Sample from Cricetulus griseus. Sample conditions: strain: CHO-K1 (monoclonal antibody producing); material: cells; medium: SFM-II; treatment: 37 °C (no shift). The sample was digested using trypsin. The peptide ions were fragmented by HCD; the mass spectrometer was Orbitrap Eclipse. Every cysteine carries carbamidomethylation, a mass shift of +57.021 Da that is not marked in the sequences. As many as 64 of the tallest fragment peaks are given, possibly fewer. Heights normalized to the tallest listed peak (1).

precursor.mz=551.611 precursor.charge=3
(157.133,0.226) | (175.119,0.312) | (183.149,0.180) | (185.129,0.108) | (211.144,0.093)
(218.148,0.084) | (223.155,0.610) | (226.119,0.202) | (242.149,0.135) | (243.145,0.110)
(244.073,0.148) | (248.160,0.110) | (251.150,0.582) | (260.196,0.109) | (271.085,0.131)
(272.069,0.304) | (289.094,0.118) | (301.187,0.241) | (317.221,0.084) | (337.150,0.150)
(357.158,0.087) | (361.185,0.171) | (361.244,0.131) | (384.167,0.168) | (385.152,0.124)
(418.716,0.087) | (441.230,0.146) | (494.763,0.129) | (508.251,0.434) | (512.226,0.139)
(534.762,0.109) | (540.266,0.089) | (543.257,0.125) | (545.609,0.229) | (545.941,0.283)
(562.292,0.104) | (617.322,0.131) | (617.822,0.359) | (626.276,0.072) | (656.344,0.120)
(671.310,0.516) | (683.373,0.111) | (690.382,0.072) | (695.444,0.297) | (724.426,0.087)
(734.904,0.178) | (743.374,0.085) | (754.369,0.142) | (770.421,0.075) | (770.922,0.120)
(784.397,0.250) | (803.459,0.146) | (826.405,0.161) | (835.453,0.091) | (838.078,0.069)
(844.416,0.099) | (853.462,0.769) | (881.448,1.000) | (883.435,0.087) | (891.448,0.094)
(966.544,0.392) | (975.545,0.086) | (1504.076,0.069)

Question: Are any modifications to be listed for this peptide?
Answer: No modifications to list.

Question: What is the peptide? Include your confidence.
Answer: QCIQNKPLYFADR (confidence 0.99)

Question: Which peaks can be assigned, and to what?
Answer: 881.448 y7; 671.310 y5; 508.251 y4; 617.822 y10-NH3^2; 175.119 y1; 272.069 b2-NH3; 545.941 precursor-NH3^3; 784.397 y6; 545.609 precursor-H2O^3; 183.149 int PL-CO; 361.185 y3; 384.167 b3-H2O; 441.230 y7^2; 754.369 b6-H2O; 512.226 b4-H2O; 242.149 int IQ; 271.085 b2-H2O; 617.322 y10-H2O^2; 385.152 b3-NH3; 289.094 b2; 243.145 int NK; 562.292 y9^2; 211.144 int PL; 626.276 b5-H2O

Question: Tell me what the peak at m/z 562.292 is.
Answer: m/z 562.292 is assigned as y9^2, that is, the last 9 residues (NKPLYFADR), charge 2+.

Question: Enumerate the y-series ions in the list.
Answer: y1, y3, y4, y5, y6, y7 and y9.